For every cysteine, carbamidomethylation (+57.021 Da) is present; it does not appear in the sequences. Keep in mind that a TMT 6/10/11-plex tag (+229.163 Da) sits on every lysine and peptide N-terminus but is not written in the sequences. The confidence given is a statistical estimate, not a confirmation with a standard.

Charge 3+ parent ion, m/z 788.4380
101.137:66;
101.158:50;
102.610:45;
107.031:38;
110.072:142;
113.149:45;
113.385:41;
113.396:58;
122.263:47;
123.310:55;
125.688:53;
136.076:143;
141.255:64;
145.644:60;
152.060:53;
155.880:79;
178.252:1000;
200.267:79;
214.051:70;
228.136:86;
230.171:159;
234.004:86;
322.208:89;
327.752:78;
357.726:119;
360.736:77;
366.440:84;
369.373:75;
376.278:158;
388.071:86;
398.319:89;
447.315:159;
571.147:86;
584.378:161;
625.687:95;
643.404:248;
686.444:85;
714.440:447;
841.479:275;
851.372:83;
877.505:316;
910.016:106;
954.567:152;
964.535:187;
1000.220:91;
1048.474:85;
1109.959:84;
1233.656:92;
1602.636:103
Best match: AATLGAYSAM[+15.9949]NIIEQHAK
Confidence: confident, 99%
Mods: oxidation on M10; Calculated monoisotopic mass: 2362.2721 Da; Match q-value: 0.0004; Protein match: Acyl-CoA dehydrogenase domain protein (Dhaf_4530, B8FWN3); Position in protein: 524-541; Protein's organism: Desulfitobacterium hafniense; Order not shown by the fragments: A1-G5, A9-I12, E14-Q15
Fragment matches:
- 110.072: imm. H
- 136.076: imm. Y
- 230.171: tag ion
- 376.278: y1
- 447.315: y2
- 584.378: y3
- 643.404: b5
- 686.444: a6
- 714.440: b6
- 841.479: y5
- 877.505: b7
- 954.567: y6
- 964.535: b8

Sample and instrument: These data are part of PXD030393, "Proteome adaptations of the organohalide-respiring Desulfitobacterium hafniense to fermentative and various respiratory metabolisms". This one is from Desulfitobacterium hafniense DCB-2. The sample: strain: DCB-2; material: cells; extract: OFF-Gel peptide fraction; fraction: 09. Digested with trypsin. Peptides were fragmented with HCD and the spectra were recorded on Orbitrap Fusion Lumos.